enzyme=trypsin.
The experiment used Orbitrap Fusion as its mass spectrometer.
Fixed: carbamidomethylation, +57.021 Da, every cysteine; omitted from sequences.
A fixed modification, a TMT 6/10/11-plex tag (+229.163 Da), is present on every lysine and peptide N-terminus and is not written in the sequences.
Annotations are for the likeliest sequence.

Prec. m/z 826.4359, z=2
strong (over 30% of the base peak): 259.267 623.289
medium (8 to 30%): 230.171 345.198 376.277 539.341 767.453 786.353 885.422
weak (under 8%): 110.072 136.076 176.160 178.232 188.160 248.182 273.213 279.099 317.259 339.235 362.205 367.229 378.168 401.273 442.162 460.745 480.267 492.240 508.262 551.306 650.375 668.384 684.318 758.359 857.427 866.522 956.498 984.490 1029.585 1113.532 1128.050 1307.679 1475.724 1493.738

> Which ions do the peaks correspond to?
| m/z | ion |
|---|---|
| 376.28 | y1 +K |
| 539.34 | y2 +Y |
| 668.38 | y3 +E |
| 767.45 | y4 +V |
| 866.52 | y5 +V |
| 1029.59 | y6 +Y |
| 1307.68 | y8 +YD |
| 345.20 | b1 +D |
| 508.26 | b2 +Y |
| 623.29 | b3 +D |
| 786.35 | b4 +Y |
| 885.42 | b5 +V |
| 984.49 | b6 +V |
| 1113.53 | b7 +E |
| 650.38 | y3-H2O |
| 480.27 | a2 |
| 758.36 | a4 |
| 857.43 | a5 |
| 956.50 | a6 |
| 279.10 | internal YD |
| 378.17 | internal DYV |
| 442.16 | internal YDY |
| 136.08 | imm(Y) |
| 230.17 | whole tag |

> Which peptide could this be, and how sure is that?
DYDYVVEYK (near certain, 99%)

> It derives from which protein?
Spore coat protein C (cotC, P07790), residues 52 to 60.

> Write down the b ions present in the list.
b1, b2, b3, b4, b5, b6 and b7.

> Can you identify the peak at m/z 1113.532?
The annotation at m/z 1113.532 is b7, which stands for the first 7 residues (DYDYVVE), charge 1+.